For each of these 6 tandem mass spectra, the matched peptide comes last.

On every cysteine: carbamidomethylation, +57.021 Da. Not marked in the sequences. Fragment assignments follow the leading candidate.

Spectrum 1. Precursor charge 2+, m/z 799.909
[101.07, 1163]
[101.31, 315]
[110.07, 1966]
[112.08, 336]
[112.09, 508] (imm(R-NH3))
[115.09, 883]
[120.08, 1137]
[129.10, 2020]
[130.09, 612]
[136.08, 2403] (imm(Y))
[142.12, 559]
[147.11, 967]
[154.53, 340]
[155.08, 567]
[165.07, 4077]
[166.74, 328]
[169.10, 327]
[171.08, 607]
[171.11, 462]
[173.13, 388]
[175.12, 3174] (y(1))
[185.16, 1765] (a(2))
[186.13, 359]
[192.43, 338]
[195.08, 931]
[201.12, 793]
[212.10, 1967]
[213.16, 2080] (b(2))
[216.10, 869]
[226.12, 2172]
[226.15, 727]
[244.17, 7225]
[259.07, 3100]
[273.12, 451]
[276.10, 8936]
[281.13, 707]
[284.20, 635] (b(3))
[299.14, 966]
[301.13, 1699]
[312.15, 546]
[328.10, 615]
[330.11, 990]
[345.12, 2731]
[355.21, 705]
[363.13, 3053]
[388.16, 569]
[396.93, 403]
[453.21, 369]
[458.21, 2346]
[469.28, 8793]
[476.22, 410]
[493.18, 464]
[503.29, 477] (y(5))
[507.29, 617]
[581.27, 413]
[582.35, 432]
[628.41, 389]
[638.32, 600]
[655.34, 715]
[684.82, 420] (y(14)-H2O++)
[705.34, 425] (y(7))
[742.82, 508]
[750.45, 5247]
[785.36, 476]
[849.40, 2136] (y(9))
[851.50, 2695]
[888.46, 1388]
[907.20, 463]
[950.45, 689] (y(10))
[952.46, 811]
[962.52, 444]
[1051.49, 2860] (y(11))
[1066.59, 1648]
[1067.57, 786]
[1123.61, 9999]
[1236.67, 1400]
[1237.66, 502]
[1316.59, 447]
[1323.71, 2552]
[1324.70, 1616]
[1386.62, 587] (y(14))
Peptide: VIATYTTGSSDALSGR, 90%

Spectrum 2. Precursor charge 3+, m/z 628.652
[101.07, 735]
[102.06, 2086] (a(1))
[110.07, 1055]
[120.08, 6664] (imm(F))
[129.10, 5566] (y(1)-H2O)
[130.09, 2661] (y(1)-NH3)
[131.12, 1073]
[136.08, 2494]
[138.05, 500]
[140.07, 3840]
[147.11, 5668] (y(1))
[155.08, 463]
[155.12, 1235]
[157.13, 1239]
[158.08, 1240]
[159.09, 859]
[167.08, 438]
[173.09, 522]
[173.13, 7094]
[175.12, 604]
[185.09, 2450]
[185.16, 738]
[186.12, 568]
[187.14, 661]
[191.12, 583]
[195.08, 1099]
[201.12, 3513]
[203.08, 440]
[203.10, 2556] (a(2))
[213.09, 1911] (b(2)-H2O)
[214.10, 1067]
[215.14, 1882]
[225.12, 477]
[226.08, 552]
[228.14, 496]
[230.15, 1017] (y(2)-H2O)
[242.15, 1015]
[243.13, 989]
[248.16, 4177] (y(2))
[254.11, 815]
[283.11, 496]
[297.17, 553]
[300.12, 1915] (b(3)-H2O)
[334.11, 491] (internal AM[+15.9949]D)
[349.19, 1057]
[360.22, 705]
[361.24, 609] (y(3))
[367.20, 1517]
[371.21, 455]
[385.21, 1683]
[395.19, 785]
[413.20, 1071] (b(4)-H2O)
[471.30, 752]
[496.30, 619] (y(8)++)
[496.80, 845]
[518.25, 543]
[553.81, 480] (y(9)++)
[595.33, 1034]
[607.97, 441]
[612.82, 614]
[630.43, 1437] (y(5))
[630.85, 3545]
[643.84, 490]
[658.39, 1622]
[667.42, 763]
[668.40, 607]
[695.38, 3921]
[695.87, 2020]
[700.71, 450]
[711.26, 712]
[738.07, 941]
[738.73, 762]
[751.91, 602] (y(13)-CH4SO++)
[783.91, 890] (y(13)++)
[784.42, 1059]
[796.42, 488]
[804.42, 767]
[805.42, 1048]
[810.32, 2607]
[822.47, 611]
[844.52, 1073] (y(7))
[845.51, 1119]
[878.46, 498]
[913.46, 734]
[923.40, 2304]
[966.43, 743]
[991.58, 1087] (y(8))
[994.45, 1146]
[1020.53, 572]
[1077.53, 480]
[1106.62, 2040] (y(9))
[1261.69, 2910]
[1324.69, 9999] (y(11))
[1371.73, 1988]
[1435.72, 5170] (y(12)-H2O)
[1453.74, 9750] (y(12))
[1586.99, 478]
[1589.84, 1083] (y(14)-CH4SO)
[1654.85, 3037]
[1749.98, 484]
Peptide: ETSLEAM[+15.9949]DFVDRLLTK, 99%

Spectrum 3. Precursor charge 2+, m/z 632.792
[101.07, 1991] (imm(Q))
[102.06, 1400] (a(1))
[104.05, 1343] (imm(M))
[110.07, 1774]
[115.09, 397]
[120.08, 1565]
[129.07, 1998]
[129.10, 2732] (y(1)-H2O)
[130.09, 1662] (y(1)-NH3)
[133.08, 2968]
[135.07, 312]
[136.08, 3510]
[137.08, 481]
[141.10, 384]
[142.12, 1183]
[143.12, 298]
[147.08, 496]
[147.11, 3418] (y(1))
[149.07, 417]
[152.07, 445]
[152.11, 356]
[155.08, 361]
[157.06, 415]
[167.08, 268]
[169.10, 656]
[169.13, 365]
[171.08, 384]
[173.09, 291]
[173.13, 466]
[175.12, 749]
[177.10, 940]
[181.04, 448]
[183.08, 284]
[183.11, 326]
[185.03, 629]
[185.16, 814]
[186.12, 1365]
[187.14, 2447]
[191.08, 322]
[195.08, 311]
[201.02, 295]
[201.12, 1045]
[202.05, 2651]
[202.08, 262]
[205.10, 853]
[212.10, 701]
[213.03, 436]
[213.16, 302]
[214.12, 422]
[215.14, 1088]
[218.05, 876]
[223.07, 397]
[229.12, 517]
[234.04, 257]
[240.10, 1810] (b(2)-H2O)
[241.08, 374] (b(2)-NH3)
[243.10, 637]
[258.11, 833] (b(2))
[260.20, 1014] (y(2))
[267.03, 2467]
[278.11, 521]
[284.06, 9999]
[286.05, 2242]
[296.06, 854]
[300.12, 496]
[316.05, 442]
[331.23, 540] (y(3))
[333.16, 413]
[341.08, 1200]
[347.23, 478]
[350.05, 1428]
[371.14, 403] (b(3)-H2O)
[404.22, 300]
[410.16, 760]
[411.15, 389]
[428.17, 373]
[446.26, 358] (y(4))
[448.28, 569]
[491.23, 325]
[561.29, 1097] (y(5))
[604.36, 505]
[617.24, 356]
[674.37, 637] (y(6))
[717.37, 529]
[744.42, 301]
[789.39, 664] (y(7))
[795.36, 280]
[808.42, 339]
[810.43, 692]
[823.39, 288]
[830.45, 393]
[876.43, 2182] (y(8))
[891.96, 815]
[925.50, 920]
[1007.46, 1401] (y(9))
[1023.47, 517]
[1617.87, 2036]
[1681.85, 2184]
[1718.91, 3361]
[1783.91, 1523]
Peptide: EQMSDIDDAIK, 99%

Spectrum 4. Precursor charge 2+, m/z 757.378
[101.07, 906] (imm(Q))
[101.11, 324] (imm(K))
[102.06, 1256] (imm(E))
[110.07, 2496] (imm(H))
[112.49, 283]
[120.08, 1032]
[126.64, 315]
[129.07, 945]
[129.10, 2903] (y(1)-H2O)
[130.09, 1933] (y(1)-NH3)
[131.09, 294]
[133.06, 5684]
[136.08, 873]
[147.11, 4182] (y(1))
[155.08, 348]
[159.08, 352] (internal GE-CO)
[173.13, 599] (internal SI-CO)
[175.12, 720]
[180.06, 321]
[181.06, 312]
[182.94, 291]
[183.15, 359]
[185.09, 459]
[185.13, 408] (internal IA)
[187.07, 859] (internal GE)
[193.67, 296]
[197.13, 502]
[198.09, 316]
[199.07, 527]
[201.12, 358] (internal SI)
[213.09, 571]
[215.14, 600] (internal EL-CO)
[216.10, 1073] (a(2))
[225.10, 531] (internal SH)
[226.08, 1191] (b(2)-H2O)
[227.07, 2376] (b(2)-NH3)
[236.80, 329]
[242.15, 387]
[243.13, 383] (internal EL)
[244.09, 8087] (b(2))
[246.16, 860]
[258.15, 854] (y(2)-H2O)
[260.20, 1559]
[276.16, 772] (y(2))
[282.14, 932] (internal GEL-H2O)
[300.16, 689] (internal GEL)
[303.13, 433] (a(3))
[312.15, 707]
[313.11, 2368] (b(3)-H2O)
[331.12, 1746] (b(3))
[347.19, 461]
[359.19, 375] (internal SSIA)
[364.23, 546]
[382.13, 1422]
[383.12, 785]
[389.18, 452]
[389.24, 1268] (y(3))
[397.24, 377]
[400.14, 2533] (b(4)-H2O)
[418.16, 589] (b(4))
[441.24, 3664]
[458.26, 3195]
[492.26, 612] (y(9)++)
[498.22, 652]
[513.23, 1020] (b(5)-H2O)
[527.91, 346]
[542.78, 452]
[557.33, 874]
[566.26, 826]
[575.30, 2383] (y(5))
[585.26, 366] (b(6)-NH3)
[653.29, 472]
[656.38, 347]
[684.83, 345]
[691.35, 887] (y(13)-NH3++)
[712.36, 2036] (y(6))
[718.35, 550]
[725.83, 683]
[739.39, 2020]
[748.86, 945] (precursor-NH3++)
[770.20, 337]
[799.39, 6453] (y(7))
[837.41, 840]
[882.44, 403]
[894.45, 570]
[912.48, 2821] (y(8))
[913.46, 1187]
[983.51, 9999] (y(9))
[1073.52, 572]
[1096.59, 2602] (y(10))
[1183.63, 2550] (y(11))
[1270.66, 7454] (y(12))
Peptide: DQSSIALSHGELEK, 99%

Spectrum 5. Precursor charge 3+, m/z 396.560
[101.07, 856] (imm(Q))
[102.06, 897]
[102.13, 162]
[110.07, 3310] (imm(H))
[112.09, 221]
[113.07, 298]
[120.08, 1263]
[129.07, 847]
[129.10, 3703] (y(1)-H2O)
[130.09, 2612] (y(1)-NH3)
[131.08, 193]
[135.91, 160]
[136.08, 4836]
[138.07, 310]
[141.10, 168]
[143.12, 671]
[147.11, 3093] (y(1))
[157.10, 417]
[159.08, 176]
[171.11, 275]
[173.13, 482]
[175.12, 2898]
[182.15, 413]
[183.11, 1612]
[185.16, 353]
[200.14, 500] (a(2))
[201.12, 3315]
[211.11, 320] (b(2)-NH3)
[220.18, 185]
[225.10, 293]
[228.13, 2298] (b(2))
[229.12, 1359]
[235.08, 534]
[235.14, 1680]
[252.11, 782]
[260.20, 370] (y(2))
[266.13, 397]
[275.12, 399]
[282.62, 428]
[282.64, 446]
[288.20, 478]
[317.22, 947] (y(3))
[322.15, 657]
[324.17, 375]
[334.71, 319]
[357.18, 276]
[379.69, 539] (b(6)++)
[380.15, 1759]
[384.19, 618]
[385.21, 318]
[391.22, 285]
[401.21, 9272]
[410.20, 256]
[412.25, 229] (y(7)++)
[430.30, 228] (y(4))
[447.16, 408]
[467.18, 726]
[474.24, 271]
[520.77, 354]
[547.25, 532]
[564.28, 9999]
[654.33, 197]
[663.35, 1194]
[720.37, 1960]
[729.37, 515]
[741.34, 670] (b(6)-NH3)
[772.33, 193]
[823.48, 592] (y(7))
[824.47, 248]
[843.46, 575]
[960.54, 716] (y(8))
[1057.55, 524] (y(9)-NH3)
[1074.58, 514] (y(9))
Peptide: LNHHQQIGLK, 99%

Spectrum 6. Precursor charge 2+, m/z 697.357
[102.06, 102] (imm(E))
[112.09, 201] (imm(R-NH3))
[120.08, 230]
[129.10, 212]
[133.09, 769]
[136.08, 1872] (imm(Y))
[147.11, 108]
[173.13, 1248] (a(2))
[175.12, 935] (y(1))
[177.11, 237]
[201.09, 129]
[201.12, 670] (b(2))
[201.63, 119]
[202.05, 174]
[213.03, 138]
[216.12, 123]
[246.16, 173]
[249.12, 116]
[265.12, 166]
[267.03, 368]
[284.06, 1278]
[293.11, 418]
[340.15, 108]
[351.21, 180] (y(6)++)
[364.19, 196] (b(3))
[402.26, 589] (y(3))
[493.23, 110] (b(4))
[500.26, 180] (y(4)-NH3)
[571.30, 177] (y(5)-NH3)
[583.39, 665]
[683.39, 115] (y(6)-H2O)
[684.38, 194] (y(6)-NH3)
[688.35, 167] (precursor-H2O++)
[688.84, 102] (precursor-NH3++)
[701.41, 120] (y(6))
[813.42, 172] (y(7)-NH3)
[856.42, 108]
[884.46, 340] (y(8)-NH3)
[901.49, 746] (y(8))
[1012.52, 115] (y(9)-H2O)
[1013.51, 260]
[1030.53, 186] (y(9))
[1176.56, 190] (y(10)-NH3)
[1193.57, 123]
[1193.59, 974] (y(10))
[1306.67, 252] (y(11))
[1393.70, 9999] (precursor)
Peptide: SLYEAELADARR, 99%

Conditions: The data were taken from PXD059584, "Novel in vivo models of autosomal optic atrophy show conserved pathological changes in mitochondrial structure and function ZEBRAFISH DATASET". Organism: Danio rerio. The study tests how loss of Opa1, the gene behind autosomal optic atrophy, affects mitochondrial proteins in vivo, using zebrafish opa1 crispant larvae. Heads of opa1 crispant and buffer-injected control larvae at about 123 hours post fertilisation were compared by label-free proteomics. 25 larval heads lysed in LYSE buffer with beads and sonication; iST kit (PreOmics) digestion; C18 nano-LC (Ultimate 3000 RSLCnano) on Q Exactive, HCD; MaxQuant label-free quantification. The peptides result from digestion with trypsin. Instrument used: Q Exactive. Note that fragments of known charge are reported as if singly charged.